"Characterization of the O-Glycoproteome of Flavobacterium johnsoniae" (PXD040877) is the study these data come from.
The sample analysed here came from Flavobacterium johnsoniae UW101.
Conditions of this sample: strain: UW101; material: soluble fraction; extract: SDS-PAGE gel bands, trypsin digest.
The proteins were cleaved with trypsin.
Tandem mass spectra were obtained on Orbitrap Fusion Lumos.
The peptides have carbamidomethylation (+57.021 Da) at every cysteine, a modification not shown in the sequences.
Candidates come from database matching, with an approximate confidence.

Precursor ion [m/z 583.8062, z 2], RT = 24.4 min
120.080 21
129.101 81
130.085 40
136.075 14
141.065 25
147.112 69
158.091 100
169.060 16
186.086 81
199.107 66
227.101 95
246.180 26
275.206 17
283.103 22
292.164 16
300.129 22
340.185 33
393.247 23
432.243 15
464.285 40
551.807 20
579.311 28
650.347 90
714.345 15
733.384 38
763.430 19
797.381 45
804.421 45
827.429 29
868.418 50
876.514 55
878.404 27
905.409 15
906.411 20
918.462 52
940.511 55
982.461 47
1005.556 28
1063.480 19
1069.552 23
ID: PELLEM[Oxidation]YKK
Estimated probability: 99%
Theoretical neutral mass: 1165.6053 Da
Share of listed intensity explained: 49%
Bonds covered: 6 of 8
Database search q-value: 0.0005
Protein's organism: Flavobacterium johnsoniae
Observed mass: 1165.598 Da
Order not fixed by the main ion series: E5-Y7
Assigned peaks:
129.10 y1-H2O
130.09 y1-NH3
136.08 Y immonium
147.11 y1
199.11 a2
227.10 b2
275.21 y2
340.19 b3
551.81 p-CH4SO++
650.35 y5-CH4SO
714.35 y5
763.43 y6-CH4SO
827.43 y6
876.51 y7-CH4SO
940.51 y7
1005.56 y8-CH4SO
1069.55 y8